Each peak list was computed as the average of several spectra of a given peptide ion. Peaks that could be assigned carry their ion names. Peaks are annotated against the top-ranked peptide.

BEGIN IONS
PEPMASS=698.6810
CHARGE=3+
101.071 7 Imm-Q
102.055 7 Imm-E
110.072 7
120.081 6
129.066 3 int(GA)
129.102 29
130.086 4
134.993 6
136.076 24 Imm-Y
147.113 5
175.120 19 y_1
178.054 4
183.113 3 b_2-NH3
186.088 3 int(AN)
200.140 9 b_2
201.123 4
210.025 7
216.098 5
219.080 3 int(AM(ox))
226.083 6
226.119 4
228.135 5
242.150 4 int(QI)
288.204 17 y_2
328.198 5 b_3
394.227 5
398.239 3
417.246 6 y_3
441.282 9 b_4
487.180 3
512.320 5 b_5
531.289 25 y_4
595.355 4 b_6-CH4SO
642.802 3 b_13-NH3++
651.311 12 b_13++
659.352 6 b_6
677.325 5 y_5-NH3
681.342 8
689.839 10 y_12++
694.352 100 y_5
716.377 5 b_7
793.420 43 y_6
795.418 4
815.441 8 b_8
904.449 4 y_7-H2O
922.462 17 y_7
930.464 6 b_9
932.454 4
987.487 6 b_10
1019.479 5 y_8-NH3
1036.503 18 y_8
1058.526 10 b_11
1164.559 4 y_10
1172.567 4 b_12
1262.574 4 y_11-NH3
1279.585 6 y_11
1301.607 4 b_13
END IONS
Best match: AKQIAM(ox)GVDGANEVYNEIR [98%]
Mods: oxidation on M6
Calculated mass: 2093.0212 Da
Intensity explained: 78%
Backbone bonds with an ion: 17 of 18
From protein: Outer membrane lipoprotein DolP (dolP, P64596)

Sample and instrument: Organism(s): Escherichia coli. Ions fragmented via HCD.